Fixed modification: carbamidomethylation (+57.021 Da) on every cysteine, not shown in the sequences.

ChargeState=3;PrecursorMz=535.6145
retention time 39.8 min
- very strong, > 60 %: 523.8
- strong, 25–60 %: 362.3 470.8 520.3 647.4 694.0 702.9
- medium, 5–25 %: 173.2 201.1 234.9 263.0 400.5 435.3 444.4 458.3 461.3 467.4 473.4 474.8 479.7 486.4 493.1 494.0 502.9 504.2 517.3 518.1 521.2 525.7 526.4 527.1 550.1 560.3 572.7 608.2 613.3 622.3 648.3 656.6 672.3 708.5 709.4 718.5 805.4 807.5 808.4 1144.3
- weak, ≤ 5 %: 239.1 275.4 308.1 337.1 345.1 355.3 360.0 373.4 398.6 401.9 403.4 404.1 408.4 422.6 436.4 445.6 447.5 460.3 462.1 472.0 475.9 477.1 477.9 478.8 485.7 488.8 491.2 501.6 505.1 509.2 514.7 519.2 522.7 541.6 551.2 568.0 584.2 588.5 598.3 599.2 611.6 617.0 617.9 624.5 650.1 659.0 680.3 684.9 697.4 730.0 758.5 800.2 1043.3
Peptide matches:
#1 TVTALWQSADAVSQK - almost certain, 99%
Precursor mass error: +0.7 ppm
Matched intensity: 41%
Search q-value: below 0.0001
Fragment annotation:
b_2 201.1
y_3 362.3
y_4 461.3
y_4 13C 462.1
y_9 2+ 467.4
b_9-H2O 2+ 470.8
b_9 2+ 479.7
b_5 486.4
y_10 2+ 560.3
b_11 2+ 572.7
b_12-H2O 2+ 613.3
b_12 2+ 622.3
y_6 647.4
y_6 13C 648.3
b_6 672.3
y_13-H2O 2+ 694.0
y_13 2+ 702.9
y_7 718.5
y_8 805.4

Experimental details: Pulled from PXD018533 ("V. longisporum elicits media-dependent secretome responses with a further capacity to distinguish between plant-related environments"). The sample comes from Verticillium longisporum. Recorded for this sample: strain: Vl43; material: culture supernatant (exoproteome); medium: simulated xylem medium; time: 4 days in test medium after 4 days pre-culture. Enzyme used for proteolysis: trypsin. For these measurements the instrument was LTQ Orbitrap Velos and fragmentation was done by CID. Fragments were measured at unit resolution, so match them within 0.5 m/z.